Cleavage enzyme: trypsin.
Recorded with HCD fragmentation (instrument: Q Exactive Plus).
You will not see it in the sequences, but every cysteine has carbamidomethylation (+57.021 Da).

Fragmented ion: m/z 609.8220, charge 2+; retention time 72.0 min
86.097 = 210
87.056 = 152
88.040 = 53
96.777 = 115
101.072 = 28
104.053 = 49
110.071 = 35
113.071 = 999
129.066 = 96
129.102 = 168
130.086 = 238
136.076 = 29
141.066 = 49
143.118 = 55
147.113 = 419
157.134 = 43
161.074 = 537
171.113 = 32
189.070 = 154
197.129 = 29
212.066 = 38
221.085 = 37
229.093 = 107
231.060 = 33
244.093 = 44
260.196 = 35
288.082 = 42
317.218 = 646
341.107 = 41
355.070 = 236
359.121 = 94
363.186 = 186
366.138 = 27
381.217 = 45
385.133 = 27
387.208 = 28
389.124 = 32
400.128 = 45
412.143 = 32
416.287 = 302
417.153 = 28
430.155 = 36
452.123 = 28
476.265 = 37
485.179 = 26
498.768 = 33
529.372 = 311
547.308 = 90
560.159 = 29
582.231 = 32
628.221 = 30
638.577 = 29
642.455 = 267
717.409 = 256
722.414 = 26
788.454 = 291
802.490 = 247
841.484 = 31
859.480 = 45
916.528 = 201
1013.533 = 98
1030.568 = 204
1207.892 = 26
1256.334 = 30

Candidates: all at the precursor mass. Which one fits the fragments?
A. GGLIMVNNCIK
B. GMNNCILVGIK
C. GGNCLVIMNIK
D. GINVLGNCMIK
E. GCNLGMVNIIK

(B)

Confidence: 0.99
Peak assignments: imm. L/I (86.097) | imm. N (87.056) | imm. M (104.053) | y1-H2O (129.102) | y1-NH3 (130.086) | int(GI-CO) (143.118) | y1 (147.113) | a2 (161.074) | int(GI) (171.113) | b2 (189.070) | int(NN) (229.093) | y2 (260.196) | y3 (317.218) | int(CIL) (387.208) | int(NNC) (389.124) | b4-NH3 (400.128) | y4 (416.287) | b4 (417.153) | y5 (529.372) | b5-NH3 (560.159) | y6 (642.455) | y7 (802.490) | y8 (916.528) | y9 (1030.568)